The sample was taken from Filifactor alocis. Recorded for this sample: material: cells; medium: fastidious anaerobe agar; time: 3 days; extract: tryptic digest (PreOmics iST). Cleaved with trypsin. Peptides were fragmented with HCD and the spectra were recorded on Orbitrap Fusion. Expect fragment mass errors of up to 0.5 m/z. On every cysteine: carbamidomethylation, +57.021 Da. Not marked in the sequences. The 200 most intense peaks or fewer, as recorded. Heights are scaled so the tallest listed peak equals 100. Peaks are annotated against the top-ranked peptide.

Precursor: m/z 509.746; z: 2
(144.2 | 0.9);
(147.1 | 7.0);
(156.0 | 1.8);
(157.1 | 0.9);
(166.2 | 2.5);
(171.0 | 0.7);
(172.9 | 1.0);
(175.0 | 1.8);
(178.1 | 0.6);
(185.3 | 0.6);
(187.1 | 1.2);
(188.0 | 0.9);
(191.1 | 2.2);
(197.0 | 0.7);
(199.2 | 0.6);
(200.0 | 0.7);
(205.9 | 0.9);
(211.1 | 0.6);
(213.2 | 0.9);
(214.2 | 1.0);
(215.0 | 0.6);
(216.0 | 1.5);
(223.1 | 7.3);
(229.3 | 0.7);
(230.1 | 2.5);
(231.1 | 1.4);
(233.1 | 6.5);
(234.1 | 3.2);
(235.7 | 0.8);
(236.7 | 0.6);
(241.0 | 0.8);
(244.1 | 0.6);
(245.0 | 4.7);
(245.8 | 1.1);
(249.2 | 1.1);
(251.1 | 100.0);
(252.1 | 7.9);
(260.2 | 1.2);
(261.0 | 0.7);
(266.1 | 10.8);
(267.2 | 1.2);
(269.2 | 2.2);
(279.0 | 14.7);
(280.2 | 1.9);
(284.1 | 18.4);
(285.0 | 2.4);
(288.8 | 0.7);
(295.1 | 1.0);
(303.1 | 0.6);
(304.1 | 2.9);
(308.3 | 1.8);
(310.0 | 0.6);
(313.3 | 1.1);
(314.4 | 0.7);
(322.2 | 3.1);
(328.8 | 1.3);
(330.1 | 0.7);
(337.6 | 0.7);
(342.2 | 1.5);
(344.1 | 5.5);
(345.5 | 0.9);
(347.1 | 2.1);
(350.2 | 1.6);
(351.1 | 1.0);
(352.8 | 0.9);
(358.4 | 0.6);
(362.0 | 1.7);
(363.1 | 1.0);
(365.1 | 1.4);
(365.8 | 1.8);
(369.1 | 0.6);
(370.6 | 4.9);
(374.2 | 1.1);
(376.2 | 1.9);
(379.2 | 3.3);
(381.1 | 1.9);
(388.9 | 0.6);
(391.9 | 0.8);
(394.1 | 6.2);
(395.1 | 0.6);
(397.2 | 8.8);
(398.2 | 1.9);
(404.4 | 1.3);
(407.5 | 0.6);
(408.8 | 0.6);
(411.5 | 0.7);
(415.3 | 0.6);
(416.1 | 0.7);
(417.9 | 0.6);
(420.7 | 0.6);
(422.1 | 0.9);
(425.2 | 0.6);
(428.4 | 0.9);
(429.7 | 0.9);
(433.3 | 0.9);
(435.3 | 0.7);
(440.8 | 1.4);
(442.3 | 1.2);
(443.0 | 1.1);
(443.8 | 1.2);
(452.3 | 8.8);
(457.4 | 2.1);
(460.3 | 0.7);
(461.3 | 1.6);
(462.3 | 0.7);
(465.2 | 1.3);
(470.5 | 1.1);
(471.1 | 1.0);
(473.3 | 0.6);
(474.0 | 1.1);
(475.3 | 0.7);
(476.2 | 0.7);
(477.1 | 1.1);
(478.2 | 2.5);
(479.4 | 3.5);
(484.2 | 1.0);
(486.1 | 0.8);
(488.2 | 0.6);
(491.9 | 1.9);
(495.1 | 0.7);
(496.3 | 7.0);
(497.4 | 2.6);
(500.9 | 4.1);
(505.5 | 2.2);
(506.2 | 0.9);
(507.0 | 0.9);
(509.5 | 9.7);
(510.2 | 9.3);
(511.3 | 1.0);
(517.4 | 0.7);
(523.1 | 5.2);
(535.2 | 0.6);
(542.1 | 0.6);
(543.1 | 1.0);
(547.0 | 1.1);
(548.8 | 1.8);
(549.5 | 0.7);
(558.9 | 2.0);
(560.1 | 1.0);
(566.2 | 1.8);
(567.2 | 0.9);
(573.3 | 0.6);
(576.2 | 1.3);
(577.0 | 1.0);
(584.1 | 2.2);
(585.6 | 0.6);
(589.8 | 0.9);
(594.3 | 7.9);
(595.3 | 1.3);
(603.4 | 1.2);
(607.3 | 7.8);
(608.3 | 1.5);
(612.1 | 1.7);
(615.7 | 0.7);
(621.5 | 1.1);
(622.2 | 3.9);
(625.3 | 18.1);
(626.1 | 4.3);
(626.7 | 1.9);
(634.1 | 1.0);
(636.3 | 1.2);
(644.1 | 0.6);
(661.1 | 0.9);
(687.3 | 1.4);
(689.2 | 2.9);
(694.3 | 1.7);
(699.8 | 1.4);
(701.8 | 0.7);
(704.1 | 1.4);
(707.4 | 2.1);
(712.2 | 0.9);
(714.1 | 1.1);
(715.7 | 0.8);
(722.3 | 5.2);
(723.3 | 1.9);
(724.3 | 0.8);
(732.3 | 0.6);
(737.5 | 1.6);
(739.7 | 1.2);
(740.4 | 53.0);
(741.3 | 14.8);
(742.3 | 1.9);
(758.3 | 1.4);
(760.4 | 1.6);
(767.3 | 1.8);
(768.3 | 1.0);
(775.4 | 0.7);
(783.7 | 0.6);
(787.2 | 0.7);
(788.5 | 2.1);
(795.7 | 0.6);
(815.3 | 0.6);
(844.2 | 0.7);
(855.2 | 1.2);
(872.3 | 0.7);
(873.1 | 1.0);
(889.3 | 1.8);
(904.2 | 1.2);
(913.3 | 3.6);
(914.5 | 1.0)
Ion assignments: 147.1 = y1 | 284.1 = y2 | 397.2 = y3 | 496.3 = y4 | 625.3 = y5 | 740.4 = y6 | 452.3 = y7++ | 279.0 = b2 | 394.1 = b3 | 523.1 = b4 | 622.2 = b5 | 266.1 = y2-H2O | 379.2 = y3-H2O | 607.3 = y5-H2O | 722.3 = y6-H2O | 251.1 = a2 | 395.1 = b3 M+1 | 398.2 = y3 M+1 | 497.4 = y4 M+1 | 608.3 = y5-H2O M+1 | 626.1 = y5 M+1 | 723.3 = y6-H2O M+1 | 741.3 = y6 M+1
Suggested sequence: DYDEVIHK
Assignment confidence: firm
PTMs: none
Calculated mass: 1017.4767 Da
Intensity explained: 53%
Cleavages seen: 7 of 7
From protein: Glutamate 5-kinase (proB, D6GSA4)
Location: 354-361
Residues whose order the peaks leave open: none